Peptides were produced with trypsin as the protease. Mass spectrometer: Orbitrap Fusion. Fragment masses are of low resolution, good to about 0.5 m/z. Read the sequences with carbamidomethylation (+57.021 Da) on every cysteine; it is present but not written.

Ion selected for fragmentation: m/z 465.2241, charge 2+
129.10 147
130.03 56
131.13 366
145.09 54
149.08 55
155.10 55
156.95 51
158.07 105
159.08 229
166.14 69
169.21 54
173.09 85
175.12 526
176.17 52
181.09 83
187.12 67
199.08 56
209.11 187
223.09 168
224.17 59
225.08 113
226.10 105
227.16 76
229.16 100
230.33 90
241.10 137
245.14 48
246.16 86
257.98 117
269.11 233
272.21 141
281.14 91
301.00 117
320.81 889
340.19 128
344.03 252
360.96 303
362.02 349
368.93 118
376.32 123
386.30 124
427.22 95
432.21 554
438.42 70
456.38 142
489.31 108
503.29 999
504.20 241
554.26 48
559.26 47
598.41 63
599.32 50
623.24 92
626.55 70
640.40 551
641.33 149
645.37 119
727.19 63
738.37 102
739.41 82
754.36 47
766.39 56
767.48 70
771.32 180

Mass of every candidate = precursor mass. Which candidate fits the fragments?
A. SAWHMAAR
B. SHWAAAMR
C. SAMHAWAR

C, namely SAMHAWAR. Matched b and y ions stand at 6 for A, 3 for B and 10 for C.

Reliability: 99%
What each peak is:
175.12	y1
246.16	y2
432.21	y3
503.29	y4
640.40	y5
320.81	y5^2
771.32	y6
386.30	y6^2
427.22	b4
158.07	y1-17
229.16	y2-17
754.36	y6-17
131.13	a2
456.38	prec-18^2
504.20	y4 isotope
641.33	y5 isotope